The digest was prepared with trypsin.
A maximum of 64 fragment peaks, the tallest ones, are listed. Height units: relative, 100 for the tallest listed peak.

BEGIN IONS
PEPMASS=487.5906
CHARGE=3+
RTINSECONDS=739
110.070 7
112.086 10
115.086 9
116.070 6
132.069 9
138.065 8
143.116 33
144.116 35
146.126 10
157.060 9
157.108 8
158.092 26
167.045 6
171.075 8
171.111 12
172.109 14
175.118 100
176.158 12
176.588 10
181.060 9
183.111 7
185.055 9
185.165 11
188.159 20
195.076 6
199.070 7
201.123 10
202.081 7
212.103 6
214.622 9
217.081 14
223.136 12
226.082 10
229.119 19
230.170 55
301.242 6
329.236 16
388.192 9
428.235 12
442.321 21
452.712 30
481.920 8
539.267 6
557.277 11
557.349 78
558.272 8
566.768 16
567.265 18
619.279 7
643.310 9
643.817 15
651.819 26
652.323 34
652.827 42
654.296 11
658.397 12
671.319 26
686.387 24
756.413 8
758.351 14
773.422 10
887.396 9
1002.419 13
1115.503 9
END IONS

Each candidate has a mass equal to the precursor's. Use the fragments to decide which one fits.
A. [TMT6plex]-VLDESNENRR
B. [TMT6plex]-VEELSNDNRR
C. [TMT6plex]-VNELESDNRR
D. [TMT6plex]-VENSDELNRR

A = [TMT6plex]-VLDESNENRR. Count of matched b and y ions: 10 for A, 4 for B, 4 for C and 4 for D.

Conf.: 0.99
What each peak is:
- y1+, 175.118
- b3+, 557.349
- tag ion, 230.170
- y7++, 452.712
- y5-NH3+, 671.319
- y1-NH3+, 158.092
- b4+, 686.387
- b2+, 442.321
- internal LD, 229.119
- y9++ isotope, 567.265
- y9++, 566.768
- b1+, 329.236
- y6-NH3+, 758.351
- internal ES, 217.081
- y8-NH3+, 1002.419
- y3-NH3+, 428.235
- y3++, 223.136
- a4+, 658.397
- y4-NH3+, 557.277
- b5+, 773.422
- immonium R-NH3, 112.086
- internal LD-CO, 201.123
- y3-NH3++, 214.622
- y6++, 388.192
- y7-NH3+, 887.396
- y9-NH3+, 1115.503
- p-NH3+++, 481.920
- y1-H2O+, 157.108
- internal SN, 202.081
- internal ES-H2O, 199.070
- a1+, 301.242